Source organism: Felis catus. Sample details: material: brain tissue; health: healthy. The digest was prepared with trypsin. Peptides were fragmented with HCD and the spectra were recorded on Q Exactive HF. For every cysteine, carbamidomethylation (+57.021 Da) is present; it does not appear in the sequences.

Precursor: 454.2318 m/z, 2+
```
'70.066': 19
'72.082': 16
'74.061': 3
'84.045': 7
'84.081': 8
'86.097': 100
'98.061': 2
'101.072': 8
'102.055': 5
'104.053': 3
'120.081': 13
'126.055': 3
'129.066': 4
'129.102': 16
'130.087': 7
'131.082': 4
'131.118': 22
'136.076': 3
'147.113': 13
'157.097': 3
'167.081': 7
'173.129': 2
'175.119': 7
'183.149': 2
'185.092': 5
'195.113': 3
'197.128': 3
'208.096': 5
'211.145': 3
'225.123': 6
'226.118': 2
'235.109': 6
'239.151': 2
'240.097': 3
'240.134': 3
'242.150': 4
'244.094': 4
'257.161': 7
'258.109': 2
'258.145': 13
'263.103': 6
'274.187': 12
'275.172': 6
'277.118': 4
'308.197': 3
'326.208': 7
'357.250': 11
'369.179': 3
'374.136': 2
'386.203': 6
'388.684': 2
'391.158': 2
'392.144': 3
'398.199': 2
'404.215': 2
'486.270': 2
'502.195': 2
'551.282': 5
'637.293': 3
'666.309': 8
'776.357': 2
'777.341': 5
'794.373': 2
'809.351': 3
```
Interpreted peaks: 147.113 is y(1)+, 275.172 is y(2)+, 404.215 is y(3)+, 551.282 is y(4)+, 666.309 is y(5)+, 794.373 is y(6)+, 242.150 is b(2)+, 129.102 is y(1)-H2O+, 130.087 is y(1)-NH3+, 257.161 is y(2)-H2O+, 258.145 is y(2)-NH3+, 386.203 is y(3)-H2O+, 776.357 is y(6)-H2O+, 777.341 is y(6)-NH3+, 388.684 is y(6)-H2O++, 225.123 is b(2)-NH3+, 235.109 is int(DF-CO), 240.097 is int(EQ-H2O), 244.094 is int(QD), 258.109 is int(EQ), 263.103 is int(DF), 277.118 is int(FE), 374.136 is int(DFE-H2O), 391.158 is int(QDF), 392.144 is int(DFE), 84.045 is imm. E-H2O, 84.081 is imm. K-NH3, 86.097 is imm. L/I, 101.072 is imm. Q, 102.055 is imm. E, 120.081 is imm. F
Call: LQDFEQK [0.99]
Elemental formula: C40H62N10O14; Theoretical neutral mass: 906.4447 Da; Precursor error: +4.8 ppm; Bonds covered: 6 of 6; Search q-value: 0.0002; Protein match: FERM domain-containing protein (EZR, A0ABI7YAY9); Position in protein: 351-357; Neutral mass: 906.449 Da; Order not fixed by the main ion series: none